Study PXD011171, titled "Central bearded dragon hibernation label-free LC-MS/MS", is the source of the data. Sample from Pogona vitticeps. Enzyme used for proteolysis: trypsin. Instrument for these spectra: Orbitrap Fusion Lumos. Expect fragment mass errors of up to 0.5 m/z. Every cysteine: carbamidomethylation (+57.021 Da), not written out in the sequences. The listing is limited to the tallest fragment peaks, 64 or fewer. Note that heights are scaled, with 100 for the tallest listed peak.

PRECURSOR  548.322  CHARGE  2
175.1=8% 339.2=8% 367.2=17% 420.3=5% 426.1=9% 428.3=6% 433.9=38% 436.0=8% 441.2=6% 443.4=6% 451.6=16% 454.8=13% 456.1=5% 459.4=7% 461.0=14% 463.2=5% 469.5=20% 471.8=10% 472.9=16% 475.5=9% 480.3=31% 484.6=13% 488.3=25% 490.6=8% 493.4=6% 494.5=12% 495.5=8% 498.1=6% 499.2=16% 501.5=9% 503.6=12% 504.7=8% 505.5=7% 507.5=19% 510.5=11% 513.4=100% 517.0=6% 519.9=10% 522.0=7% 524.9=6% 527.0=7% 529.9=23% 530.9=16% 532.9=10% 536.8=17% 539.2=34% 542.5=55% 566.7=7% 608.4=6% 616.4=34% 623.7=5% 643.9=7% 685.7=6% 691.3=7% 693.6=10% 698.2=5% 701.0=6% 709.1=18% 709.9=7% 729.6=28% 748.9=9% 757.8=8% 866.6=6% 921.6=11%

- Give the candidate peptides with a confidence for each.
  ASAHLKGGAKR
Probability correct: 99%

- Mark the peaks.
  y_1 = 175.1 | y_5 = 488.3 | y_6 = 616.4 | y_7 = 729.6 | y_8 = 866.6 | y_8^2 = 433.9 | y_9^2 = 469.5 | b_4 = 367.2 | b_5 = 480.3 | b_6 = 608.4 | b_10 = 921.6 | a_4 = 339.2 | precursor-H2O^2 = 539.2

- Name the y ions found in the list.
  y1, y5, y6, y7, y8 and y9.

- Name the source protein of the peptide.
  Glyceraldehyde-3-phosphate dehydrogenase (GAPDH, A0A6J0UNX2), residues 106 to 116.

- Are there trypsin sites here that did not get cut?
  2 missed: after K6 and K10.